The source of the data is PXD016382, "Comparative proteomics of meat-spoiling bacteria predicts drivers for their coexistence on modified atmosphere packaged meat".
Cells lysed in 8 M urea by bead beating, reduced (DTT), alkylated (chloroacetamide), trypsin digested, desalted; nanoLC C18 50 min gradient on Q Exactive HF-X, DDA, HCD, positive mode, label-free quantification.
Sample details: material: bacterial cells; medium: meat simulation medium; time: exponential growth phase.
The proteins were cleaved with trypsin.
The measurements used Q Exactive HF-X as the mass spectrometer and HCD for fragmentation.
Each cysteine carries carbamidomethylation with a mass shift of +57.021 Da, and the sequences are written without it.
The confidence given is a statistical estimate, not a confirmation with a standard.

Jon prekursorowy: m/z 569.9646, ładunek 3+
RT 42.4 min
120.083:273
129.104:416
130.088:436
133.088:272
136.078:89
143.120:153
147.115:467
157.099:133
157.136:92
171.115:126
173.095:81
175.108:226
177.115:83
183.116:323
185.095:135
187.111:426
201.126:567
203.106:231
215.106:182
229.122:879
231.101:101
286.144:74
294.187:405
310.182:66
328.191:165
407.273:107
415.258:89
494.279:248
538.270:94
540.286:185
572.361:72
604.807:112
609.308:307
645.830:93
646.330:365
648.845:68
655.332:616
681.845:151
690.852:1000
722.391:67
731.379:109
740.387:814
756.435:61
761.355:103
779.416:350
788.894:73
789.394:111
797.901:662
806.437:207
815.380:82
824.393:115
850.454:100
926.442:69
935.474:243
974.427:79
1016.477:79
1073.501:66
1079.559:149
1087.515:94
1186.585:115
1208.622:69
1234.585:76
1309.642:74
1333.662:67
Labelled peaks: y1 +K 147.12 | y2 +F 294.19 | y3 +L 407.27 | y9 1079.56 | y9++ 540.29 | y10++ +E 604.81 | y11++ +T 655.33 | y12++ +A 690.85 | y13++ +V 740.39 | y14++ +D 797.90 | b2 +LD 229.12 | b3 +V 328.19 | y1-H2O 129.10 | y1-NH3 130.09 | y11-H2O++ 646.33 | y12-H2O++ 681.85 | y13-H2O++ 731.38 | y14-H2O++ 788.89 | y14-NH3++ 789.39 | b3-H2O 310.18 | a2 201.13 | int. VA-CO 143.12 | int. VA 171.12 | int. AT 173.10 | int. DV-CO 187.11 | int. TE-CO 203.11 | int. DV 215.11 | int. TE 231.10 | int. DVA 286.14 | imm F 120.08
Sequences that fit:
#1 LDVATEGTDRNELFK	0.99
Mods: none | Formula: C73H118N20O27 | Precursor mass error: +14.3 ppm | Matched intensity: 68% | Bonds covered: 9 of 14 | Protein match: Aspartyl/glutamyl-tRNA(Asn/Gln) amidotransferase subunit C (gatC, A0A2R7ZYR5) | Taxon: Carnobacterium divergens | Precursor neutral mass: 1706.872 Da | Stretches of unproven order: G7-E12